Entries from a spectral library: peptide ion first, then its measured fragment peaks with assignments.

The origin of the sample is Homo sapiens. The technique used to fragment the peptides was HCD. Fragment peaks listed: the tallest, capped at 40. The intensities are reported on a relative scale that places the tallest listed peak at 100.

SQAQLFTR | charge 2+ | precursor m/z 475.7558
120.081, 22 <immonium F>; 129.102, 3; 136.076, 12
147.112, 2; 164.034, 3; 175.119, 7 <y1>
181.061, 14; 183.076, 2; 188.103, 3 <a2>
198.087, 2 <b2-H2O>; 199.071, 7 <b2-NH3>; 200.103, 4 <internal QA>
216.098, 42 <b2>; 234.145, 2; 258.108, 2
259.140, 2 <a3>; 270.107, 3 <b3-NH3>; 276.166, 7 <y2>
283.144, 11; 287.134, 9 <b3>; 304.161, 2
311.136, 4; 313.187, 2 <internal AQL>; 381.213, 4
398.166, 2 <b4-NH3>; 406.210, 2 <y3-NH3>; 423.234, 26 <y3>
449.229, 2; 509.273, 2; 536.319, 28 <y4>
620.306, 3; 638.314, 9; 646.366, 2 <y5-H2O>
647.354, 6 <y5-NH3>; 664.377, 28 <y5>; 718.389, 4 <y6-NH3>
735.413, 100 <y6>; 801.374, 6; 829.423, 2
846.444, 10 <y7-NH3>
Conf.: almost certain, 99%

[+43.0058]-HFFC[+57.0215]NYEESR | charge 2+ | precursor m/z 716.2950
110.072, 100 <immonium H>; 120.081, 19 <immonium F>; 129.103, 4
136.077, 6 <immonium Y>; 138.067, 4; 153.078, 46 <a1>
158.093, 5 <y1-NH3>; 175.120, 18 <y1>; 181.073, 51 <b1>
212.119, 4; 245.126, 4 <y2-NH3>; 251.152, 4
257.141, 41; 262.152, 30 <y2>; 275.082, 5 <internal C[+57.0215]N>
283.121, 42; 285.136, 35; 301.131, 6
311.116, 12; 328.142, 19 <b2>; 391.196, 12 <y3>
397.222, 9; 414.212, 13; 429.227, 5
430.189, 56; 438.146, 4 <internal C[+57.0215]NY>; 457.222, 16
458.184, 14; 520.239, 9 <y4>; 527.207, 4
560.287, 5; 570.305, 4; 683.304, 14 <y5>
694.793, 10; 780.320, 6 <y6-NH3>; 797.348, 21 <y6>
940.352, 9 <y7-NH3>; 957.378, 61 <y7>; 1104.447, 71 <y8>
1251.516, 54 <y9>
Conf.: almost certain, 99%

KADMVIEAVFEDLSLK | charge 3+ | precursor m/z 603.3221
102.055, 21 <immonium E>; 104.053, 4 <immonium M>; 120.081, 100 <immonium F>
129.102, 17 <y1-H2O>; 130.086, 10 <y1-NH3>; 136.076, 13
143.118, 8; 147.113, 18 <y1>; 159.091, 4
173.056, 30; 175.119, 10; 200.139, 10 <b2>
201.123, 8 <internal LS>; 212.103, 7; 215.139, 8 <internal IE-CO>
243.117, 14; 243.134, 4 <internal IE>; 260.197, 8 <y2>
277.118, 7 <internal FE>; 286.140, 12; 344.126, 4
347.229, 10 <y3>; 357.250, 10; 369.178, 16
392.146, 4 <internal FED>; 440.214, 14; 460.314, 7 <y4>
545.277, 20 <b5>; 563.286, 21; 575.340, 13 <y5>
634.324, 18; 658.359, 13 <b6>; 704.383, 20 <y6>
747.408, 18; 787.404, 17 <b7>; 818.446, 14
851.452, 30 <y7>; 858.438, 14 <b8>; 919.493, 16
950.517, 4 <y8>
Conf.: almost certain, 99%

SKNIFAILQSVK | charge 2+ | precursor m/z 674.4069
120.082, 21 <immonium F>; 129.103, 96 <y1-H2O>; 129.884, 6
136.077, 16; 137.931, 6; 137.957, 7
147.114, 12 <y1>; 150.876, 7; 198.125, 13 <b2-H2O>
202.719, 8; 216.135, 54 <b2>; 228.137, 12 <internal NI>
255.021, 18; 260.603, 10; 273.030, 14
284.012, 47; 313.026, 68; 315.041, 21
330.179, 20 <b3>; 358.065, 11; 415.266, 16 <a4>
443.262, 18 <b4>; 461.272, 11 <y4>; 471.989, 20
496.995, 59; 507.978, 15; 574.364, 19 <y5>
626.613, 12; 758.490, 34 <y7>; 786.434, 38
905.552, 100 <y8>; 1018.640, 17 <y9>; 1132.689, 94 <y10>
1243.359, 14
Conf.: almost certain, 99%